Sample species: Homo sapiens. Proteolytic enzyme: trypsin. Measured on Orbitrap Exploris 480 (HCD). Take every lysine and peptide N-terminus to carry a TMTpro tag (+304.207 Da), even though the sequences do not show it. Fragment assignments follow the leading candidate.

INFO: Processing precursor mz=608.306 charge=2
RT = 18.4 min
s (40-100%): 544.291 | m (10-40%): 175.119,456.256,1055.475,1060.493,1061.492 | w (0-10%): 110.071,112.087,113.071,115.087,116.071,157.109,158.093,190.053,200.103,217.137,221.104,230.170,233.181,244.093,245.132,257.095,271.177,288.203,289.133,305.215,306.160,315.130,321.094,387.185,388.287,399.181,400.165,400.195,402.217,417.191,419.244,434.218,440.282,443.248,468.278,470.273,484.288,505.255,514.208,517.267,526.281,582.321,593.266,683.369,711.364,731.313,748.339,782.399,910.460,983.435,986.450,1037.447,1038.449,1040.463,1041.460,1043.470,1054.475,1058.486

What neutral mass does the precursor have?
Using (m/z − 1.00728) × 2, the mass is 1214.597 Da.

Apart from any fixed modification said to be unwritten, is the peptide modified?
None.

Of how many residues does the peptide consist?
Length: 8 residues.

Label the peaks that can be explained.
175.119 is y1 +R | 306.160 is y2 +M | 434.218 is y3 +Q | 505.255 is y4 +A | 748.339 is y7 +GGE | 468.278 is b1 +Y | 582.321 is b3 +GG | 711.364 is b4 +E | 782.399 is b5 +A | 910.460 is b6 +Q | 157.109 is y1-18 | 158.093 is y1-17 | 289.133 is y2-17 | 417.191 is y3-17 | 731.313 is y7-17 | 440.282 is a1 | 683.369 is a4 | 244.093 is internal-GGE | 315.130 is internal-GGEA | 112.087 is imm. R-17 | 305.215 is tag ion

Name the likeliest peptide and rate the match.
1. YGGEAQMR | 0.99

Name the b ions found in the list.
b1, b3, b4, b5 and b6.

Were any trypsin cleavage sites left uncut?
No missed cleavages.